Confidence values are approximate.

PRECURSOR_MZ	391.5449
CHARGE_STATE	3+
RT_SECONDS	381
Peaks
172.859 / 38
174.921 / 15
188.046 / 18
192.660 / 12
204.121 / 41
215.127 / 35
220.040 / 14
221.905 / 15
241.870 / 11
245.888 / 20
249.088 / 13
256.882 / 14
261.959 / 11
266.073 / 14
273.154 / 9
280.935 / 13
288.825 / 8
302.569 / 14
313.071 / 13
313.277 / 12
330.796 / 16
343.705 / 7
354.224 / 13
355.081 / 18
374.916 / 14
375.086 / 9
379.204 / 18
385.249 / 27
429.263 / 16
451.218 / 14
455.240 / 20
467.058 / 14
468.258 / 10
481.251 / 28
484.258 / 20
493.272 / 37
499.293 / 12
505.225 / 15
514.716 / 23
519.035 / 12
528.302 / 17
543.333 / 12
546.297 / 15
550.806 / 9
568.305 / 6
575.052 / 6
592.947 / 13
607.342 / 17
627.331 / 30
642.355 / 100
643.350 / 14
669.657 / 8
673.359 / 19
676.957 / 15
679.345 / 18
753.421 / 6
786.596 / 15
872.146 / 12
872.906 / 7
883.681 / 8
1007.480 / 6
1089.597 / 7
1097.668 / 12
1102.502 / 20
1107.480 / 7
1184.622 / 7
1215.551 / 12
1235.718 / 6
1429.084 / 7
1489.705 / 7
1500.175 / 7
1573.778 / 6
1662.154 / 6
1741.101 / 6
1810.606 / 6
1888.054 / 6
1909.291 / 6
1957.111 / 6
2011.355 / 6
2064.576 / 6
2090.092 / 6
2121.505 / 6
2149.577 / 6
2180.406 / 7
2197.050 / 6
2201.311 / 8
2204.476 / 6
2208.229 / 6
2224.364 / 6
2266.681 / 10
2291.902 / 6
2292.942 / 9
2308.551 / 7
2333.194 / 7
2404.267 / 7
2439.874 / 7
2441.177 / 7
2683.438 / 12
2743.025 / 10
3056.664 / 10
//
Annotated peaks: 642.355 [y5] | 484.258 [y8-NH3 2+] | 273.154 [y4 2+] | 753.421 [y6-NH3]
Peptide matches:
- TSDVKPQLER (confidence 60%)
- another sequence or form (confidence 40%)
Neutral mass: 1171.613 Da

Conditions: Species sampled: Halobacterium salinarum NRC-1. For digestion, trypsin was used. Instrument = maXis.